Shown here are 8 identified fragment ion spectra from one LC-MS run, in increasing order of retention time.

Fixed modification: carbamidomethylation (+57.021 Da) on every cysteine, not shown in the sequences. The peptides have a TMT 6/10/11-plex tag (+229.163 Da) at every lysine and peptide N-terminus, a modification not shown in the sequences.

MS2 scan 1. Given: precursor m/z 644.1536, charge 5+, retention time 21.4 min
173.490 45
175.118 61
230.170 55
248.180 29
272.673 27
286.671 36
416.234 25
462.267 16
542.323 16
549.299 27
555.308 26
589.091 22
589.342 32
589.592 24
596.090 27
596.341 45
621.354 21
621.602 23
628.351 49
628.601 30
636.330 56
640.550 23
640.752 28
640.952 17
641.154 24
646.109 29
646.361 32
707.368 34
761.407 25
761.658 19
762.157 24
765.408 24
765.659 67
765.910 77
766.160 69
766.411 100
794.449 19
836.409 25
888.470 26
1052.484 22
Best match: ADRPATGEGKPKPATSEEASSTSVR
Conf.: highly likely, 90%
Mods: only the fixed ones
Chemical formula: C127[13C]12H233N36[15N]3O47
Bond coverage: 10 of 24
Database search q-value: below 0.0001
Assignments: 175.118 -> y1; 230.170 -> intact tag; 286.671 -> b3 2+; 416.234 -> b2; 462.267 -> y4; 549.299 -> y5; 555.308 -> b3-NH3; 636.330 -> y6; 640.550 -> p-H2O 5+; 640.752 -> p-NH3 5+; 640.952 -> p-NH3 5+ isotope; 641.154 -> p-NH3 5+ 2nd isotope; 707.368 -> y7; 794.449 -> b17 3+; 836.409 -> y8; 888.470 -> y15 2+; 1052.484 -> y10

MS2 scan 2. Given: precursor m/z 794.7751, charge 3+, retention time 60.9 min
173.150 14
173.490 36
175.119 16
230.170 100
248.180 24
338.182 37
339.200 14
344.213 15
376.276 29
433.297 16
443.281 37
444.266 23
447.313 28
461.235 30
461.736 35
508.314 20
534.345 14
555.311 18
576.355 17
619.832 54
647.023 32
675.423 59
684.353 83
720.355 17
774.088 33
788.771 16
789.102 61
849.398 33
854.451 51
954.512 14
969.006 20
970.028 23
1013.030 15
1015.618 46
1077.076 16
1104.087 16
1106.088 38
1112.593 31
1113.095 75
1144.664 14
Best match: VDKVDEERYDVEAK
Conf.: almost certain, 99%
Mods: only the fixed ones
Chemical formula: C96[13C]12H175N22[15N]3O34
Bond coverage: 8 of 13
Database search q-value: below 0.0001
Assignments: 230.170 -> intact tag; 376.276 -> y1; 444.266 -> b2; 447.313 -> y2; 508.314 -> b5 2+; 555.311 -> y7 2+; 576.355 -> y3; 619.832 -> y8 2+; 647.023 -> y12 3+; 675.423 -> y4; 684.353 -> y9 2+; 788.771 -> p-H2O 3+; 789.102 -> p-NH3 3+; 854.451 -> b10 2+; 970.028 -> y12 2+; 1015.618 -> b5; 1144.664 -> b6

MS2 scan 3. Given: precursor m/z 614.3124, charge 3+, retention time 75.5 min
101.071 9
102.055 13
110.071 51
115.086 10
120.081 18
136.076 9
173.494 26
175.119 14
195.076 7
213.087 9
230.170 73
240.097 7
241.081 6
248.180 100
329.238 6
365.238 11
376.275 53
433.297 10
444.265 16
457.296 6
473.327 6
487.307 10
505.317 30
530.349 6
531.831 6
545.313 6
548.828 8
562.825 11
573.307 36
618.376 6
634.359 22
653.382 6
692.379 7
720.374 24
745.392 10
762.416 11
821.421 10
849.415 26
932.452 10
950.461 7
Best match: VDEFETEQEEK
Conf.: almost certain, 99%
Mods: only the fixed ones
Chemical formula: C74[13C]8H127N15[15N]2O30
Bond coverage: 10 of 10
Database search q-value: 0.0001
Assignments: 101.071 -> Imm-Q; 102.055 -> Imm-E; 120.081 -> Imm-F; 230.170 -> intact tag; 329.238 -> b1; 376.275 -> y1; 444.265 -> b2; 487.307 -> y2-H2O; 505.317 -> y2; 545.313 -> a3; 573.307 -> b3; 634.359 -> y3; 692.379 -> a4; 720.374 -> b4; 745.392 -> y4-NH3; 762.416 -> y4; 821.421 -> a5; 849.415 -> b5; 932.452 -> b6-H2O; 950.461 -> b6

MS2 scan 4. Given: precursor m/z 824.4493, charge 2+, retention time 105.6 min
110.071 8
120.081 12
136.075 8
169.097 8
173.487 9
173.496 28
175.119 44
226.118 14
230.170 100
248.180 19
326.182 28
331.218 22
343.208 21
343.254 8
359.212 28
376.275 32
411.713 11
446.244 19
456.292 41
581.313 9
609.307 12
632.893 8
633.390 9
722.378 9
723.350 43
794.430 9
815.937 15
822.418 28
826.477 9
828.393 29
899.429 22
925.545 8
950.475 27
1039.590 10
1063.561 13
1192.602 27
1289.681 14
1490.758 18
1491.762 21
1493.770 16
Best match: ESYNVQLELPAR
Conf.: almost certain, 99%
Mods: only the fixed ones
Chemical formula: C70[13C]4H119N18[15N]O23
Bond coverage: 10 of 11
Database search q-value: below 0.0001
Assignments: 136.075 -> Imm-Y; 169.097 -> int(PA); 175.119 -> y1; 230.170 -> intact tag; 326.182 -> y3-NH3; 331.218 -> a1; 343.208 -> y3; 359.212 -> b1; 446.244 -> b2; 456.292 -> y4; 581.313 -> a3; 609.307 -> b3; 723.350 -> b4; 815.937 -> p-NH3 2+; 822.418 -> b5; 826.477 -> y7; 925.545 -> y8; 950.475 -> b6; 1039.590 -> y9; 1063.561 -> b7; 1192.602 -> b8; 1289.681 -> y11

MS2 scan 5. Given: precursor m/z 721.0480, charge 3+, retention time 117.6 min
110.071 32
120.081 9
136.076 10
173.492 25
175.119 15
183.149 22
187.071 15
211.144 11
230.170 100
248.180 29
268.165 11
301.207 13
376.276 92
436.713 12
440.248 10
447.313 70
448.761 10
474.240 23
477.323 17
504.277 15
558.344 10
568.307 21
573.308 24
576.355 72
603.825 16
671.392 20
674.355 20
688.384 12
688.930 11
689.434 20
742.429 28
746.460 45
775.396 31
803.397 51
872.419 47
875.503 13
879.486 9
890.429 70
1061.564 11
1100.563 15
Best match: EDVTESPLGEEGLEAK
Conf.: almost certain, 99%
Mods: only the fixed ones
Chemical formula: C87[13C]8H155N19[15N]2O35
Bond coverage: 12 of 15
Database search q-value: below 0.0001
Assignments: 183.149 -> int(PL-CO); 187.071 -> int(GE); 211.144 -> int(PL); 230.170 -> intact tag; 268.165 -> int(PLG); 376.276 -> y1; 447.313 -> y2; 474.240 -> b2; 558.344 -> y3-H2O; 573.308 -> b3; 576.355 -> y3; 674.355 -> b4; 689.434 -> y4; 746.460 -> y5; 803.397 -> b5; 872.419 -> b6-H2O; 875.503 -> y6; 890.429 -> b6; 1061.564 -> y8; 1100.563 -> b8

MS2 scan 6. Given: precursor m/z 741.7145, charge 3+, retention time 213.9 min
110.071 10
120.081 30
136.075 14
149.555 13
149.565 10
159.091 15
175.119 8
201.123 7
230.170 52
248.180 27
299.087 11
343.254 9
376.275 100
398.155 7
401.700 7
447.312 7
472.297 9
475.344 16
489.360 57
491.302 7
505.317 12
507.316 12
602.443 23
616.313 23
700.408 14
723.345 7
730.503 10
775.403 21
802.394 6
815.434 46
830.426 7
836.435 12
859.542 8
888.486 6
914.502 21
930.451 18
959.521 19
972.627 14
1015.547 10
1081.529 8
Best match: EGAEWQLVSSAISVTTCR
Conf.: highly likely, 90%
Mods: only the fixed ones
Chemical formula: C92[13C]4H156N25[15N]O32S
Bond coverage: 7 of 17
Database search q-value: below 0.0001
Assignments: 159.091 -> Imm-W; 175.119 -> y1; 230.170 -> intact tag; 616.313 -> b4; 723.345 -> y6; 802.394 -> b5; 836.435 -> y7; 930.451 -> b6; 1081.529 -> y10
Likely interfering peptide: LELDDVTSNM[Oxidation]EQIIK (3+), giving 376.275 -> y1; 472.297 -> b2; 489.360 -> y2; 602.443 -> y3; 700.408 -> b4; 730.503 -> y4; 815.434 -> b5; 859.542 -> y5; 914.502 -> b6; 1015.547 -> b7

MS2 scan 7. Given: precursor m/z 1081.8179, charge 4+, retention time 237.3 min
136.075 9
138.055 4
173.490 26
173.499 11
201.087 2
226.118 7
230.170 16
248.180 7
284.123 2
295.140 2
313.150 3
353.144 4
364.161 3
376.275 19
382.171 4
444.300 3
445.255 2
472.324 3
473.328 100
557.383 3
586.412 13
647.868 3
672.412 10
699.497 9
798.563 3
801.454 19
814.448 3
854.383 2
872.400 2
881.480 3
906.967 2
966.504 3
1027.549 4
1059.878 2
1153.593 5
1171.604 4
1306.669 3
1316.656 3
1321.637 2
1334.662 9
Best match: TLLDEPEGSYPQSSIEETPPHLYPTSVAEEVLLPK
Conf.: highly likely, 90%
Mods: only the fixed ones
Chemical formula: C190[13C]8H309N41[15N]2O64
Bond coverage: 12 of 34
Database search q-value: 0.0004
Assignments: 136.075 -> Imm-Y; 201.087 -> int(AE); 226.118 -> int(PQ); 230.170 -> intact tag; 284.123 -> int(PEG); 295.140 -> int(PQS-H2O); 313.150 -> int(PQS); 376.275 -> y1; 444.300 -> b2; 445.255 -> int(PPHL); 473.328 -> y2; 557.383 -> b3; 586.412 -> y3; 672.412 -> b4; 699.497 -> y4; 798.563 -> y5; 801.454 -> b5; 1027.549 -> b7; 1153.593 -> b9-H2O; 1171.604 -> b9; 1306.669 -> a10; 1316.656 -> b10-H2O; 1334.662 -> b10

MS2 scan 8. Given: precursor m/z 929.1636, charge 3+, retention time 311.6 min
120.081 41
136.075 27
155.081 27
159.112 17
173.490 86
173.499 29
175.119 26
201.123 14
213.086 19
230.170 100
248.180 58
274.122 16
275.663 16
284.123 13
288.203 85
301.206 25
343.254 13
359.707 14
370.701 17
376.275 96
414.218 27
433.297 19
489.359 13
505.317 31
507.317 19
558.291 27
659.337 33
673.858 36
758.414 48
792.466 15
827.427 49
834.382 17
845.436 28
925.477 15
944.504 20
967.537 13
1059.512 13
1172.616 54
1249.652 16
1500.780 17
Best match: APCTVSVLDIPGPPINFVFEDIR
Conf.: almost certain, 99%
Mods: only the fixed ones
Chemical formula: C125[13C]4H202N29[15N]O36S
Bond coverage: 12 of 22
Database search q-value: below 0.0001
Assignments: 120.081 -> Imm-F; 155.081 -> int(PG); 175.119 -> y1; 201.123 -> int(TV); 230.170 -> intact tag; 288.203 -> y2; 301.206 -> b1; 558.291 -> b3; 659.337 -> b4; 673.858 -> y11 2+; 827.427 -> b6-H2O; 845.436 -> b6; 925.477 -> y7; 944.504 -> b7; 1172.616 -> b9; 1249.652 -> y10; 1500.780 -> y13

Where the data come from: The analysed material came from Sus scrofa domesticus. The sample: strain: Large White; material: myocardial tissue. Digestion: trypsin. How were the spectra acquired? On Orbitrap Fusion, using HCD.